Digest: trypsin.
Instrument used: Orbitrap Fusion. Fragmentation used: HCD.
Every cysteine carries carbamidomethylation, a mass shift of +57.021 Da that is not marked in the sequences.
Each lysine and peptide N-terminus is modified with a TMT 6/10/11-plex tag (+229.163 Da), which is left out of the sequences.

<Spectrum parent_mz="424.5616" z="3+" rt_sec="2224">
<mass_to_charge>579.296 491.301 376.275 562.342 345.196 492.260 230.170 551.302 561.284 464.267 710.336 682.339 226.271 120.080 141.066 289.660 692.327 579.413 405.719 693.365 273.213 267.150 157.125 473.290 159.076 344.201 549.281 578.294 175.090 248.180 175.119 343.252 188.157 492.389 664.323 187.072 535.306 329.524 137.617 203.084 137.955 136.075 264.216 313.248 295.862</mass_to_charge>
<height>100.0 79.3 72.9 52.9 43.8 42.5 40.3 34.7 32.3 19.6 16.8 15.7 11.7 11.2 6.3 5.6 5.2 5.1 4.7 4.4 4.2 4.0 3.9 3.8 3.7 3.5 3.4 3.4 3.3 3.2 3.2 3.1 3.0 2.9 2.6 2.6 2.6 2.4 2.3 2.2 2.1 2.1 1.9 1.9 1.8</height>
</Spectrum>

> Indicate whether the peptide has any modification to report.
None.

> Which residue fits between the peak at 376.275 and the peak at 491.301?
The observed gap, 115.026, agrees with the residue mass of aspartate (D), 115.027.

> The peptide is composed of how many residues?
Peptide length = 7 residues.

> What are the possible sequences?
DFSMADK
Match probability: 0.98

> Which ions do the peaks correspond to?
| m/z | ion |
|---|---|
| 120.080 | Imm-F |
| 159.076 | internal-AD-CO |
| 175.090 | internal-MA-CO |
| 187.072 | internal-AD |
| 203.084 | internal-MA |
| 230.170 | intact tag |
| 345.196 | b1 |
| 376.275 | y1 |
| 464.267 | a2 |
| 473.290 | y2-H2O |
| 491.301 | y2 |
| 492.260 | b2 |
| 551.302 | a3 |
| 561.284 | b3-H2O |
| 562.342 | y3 |
| 579.296 | b3 |
| 682.339 | a4 |
| 692.327 | b4-H2O |
| 710.336 | b4 |

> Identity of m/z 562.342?
m/z 562.342 corresponds to y3, i.e. the last 3 residues (ADK), charge 1+.

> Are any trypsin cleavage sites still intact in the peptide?
No missed sites.